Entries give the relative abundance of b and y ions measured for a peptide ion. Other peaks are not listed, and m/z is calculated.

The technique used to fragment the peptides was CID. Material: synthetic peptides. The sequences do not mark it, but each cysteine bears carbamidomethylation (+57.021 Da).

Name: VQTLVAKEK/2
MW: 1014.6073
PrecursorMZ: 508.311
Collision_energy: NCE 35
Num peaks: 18
147.113 2 y1
228.134 27 b2
276.155 4 y2
329.182 10 b3
394.747 4 y7++
404.250 6 y3
435.258 2 b8++
442.266 6 b4
458.777 13 y8++
475.287 19 y4
541.334 3 b5
574.356 24 y5
612.372 5 b6
687.440 25 y6
740.466 6 b7
788.488 100 y7
869.509 12 b8
916.546 2 y8

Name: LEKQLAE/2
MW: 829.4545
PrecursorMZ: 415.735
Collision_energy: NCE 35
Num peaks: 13
148.060 30 y1
219.098 21 y2
243.134 40 b2
332.182 2 y3
342.208 13 b6++
359.193 3 y6++
371.229 3 b3
460.240 3 y4
499.287 4 b4
588.335 100 y5
612.372 21 b5
683.409 55 b6
717.378 17 y6

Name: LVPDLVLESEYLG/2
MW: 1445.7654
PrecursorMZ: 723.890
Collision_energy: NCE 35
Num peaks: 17
213.160 1 b2
352.187 4 y3
425.239 10 b4
481.229 12 y4
538.324 13 b5
568.261 42 y5
637.392 100 b6
697.304 32 y6
750.476 28 b7
810.388 90 y7
879.519 62 b8
909.456 7 y8
966.551 14 b9
1022.540 1 y9
1095.593 13 b10
1234.620 3 y11
1258.656 64 b11

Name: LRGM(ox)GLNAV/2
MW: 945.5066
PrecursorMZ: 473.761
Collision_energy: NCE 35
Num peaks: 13
189.123 9 y2
270.192 6 b2
303.166 5 y3
327.214 2 b3
379.703 7 b7++
415.221 100 b8++
416.250 2 y4
531.271 1 b5
620.307 1 y6
644.355 16 b6
677.329 5 y7
758.398 18 b7
829.435 12 b8

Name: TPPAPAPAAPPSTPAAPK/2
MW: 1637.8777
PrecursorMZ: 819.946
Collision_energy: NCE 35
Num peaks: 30
244.166 4 y2
296.160 3 b3
315.203 2 y3
367.198 23 b4
433.243 4 y9++
464.250 1 b5
483.293 10 y5
535.287 19 b6
552.806 24 y12++
584.340 2 y6
588.325 2 y13++
636.851 27 y14++
672.370 2 y15++
703.377 8 b8
720.896 64 y16++
768.425 4 y8
769.422 88 y17++
774.414 35 b9
865.478 97 y9
936.515 22 y10
1007.552 4 y11
1055.552 2 b12
1104.605 88 y12
1156.600 8 b13
1175.642 6 y13
1272.695 100 y14
1324.690 2 b15
1343.732 8 y15
1395.727 16 b16
1440.785 32 y16

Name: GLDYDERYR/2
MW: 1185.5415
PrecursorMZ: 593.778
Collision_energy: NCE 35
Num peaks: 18
171.113 1 b2
175.119 5 y1
286.140 8 b3
312.167 89 y4++
338.182 13 y2
369.680 4 y5++
449.203 3 b4
451.212 100 y6++
494.283 17 y3
508.725 15 y7++
564.230 11 b5
565.267 6 y8++
623.326 18 y4
693.273 3 b6
738.353 2 y5
849.374 6 b7
901.416 1 y6
1012.437 11 b8

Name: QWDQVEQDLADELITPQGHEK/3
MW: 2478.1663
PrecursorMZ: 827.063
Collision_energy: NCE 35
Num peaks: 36
315.145 1 b2
348.177 6 y6++
398.701 12 y7++
413.214 8 y3
430.172 6 b3
455.243 4 y8++
470.236 3 y4
511.785 3 y9++
558.231 2 b4
576.306 5 y10++
598.294 10 y5
633.820 5 y11++
657.299 6 b5
669.338 7 y12++
695.347 37 y6
725.880 10 y13++
783.394 19 y14++
786.342 4 b6
796.395 55 y7
847.423 20 y15++
909.479 26 y8
911.945 100 y16++
914.400 6 b7
961.479 50 y17++
1022.563 7 y9
1025.508 8 y18++
1029.427 2 b8
1083.021 34 y19++
1102.516 4 b19++
1142.511 2 b9
1151.605 3 y10
1167.038 3 b20++
1176.061 1 y20++
1213.548 2 b10
1266.632 4 y11
1337.670 2 y12

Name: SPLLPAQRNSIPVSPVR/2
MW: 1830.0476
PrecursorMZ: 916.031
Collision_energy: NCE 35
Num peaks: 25
298.176 7 b3
371.240 49 y3
411.260 5 b4
458.272 4 y4
626.860 3 y11++
637.864 4 b12++
654.393 42 y6
662.378 1 y12++
707.409 4 b7
710.905 13 y13++
767.477 30 y7
823.989 11 y15++
828.975 16 b16++
854.509 9 y8
863.510 95 b8
872.515 7 y16++
968.552 28 y9
977.553 4 b9
1064.585 34 b10
1177.669 100 b11
1323.749 8 y12
1373.790 8 b13
1420.802 4 y13
1460.822 50 b14
1656.943 12 b16

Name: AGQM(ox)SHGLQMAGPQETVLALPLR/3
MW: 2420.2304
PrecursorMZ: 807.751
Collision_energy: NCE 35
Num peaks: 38
385.256 44 y3
441.792 1 y8++
498.340 59 y4
529.231 4 b10++
564.750 5 b11++
569.377 43 y5
570.343 14 y10++
593.261 15 b12++
618.869 35 y11++
641.787 2 b13++
647.380 7 y12++
682.461 81 y6
685.272 2 b7
705.816 15 b14++
748.419 2 y14++
770.338 30 b15++
781.529 18 y7
798.356 27 b8
812.448 6 y15++
820.861 5 b16++
868.990 1 y16++
870.396 58 b17++
882.577 19 y8
897.501 2 y17++
926.938 59 b18++
962.456 100 b19++
1011.620 19 y9
1018.998 98 b20++
1057.455 5 b10
1067.525 2 b21++
1083.064 4 y20++
1124.067 3 b22++
1128.492 11 b11
1139.678 1 y10
1185.514 20 b12
1236.731 7 y11
1293.753 3 y12
1364.790 1 y13

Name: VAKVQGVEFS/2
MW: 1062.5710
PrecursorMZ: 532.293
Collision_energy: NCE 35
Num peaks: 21
171.113 6 b2
253.118 38 y2
299.208 9 b3
341.716 2 b7++
382.161 34 y3
398.276 22 b4
406.237 10 b8++
447.240 3 y8++
479.771 82 b9++
481.229 10 y4
482.759 5 y9++
526.335 35 b5
538.251 4 y5
583.356 6 b6
666.309 16 y6
682.425 100 b7
765.378 17 y7
811.467 61 b8
893.473 28 y8
958.536 8 b9
964.510 4 y9

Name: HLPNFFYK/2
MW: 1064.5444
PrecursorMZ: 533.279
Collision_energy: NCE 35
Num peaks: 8
251.150 42 b2
310.176 2 y2
464.750 1 y7++
609.314 1 b5
756.383 3 b6
815.409 100 y6
919.446 3 b7
928.493 6 y7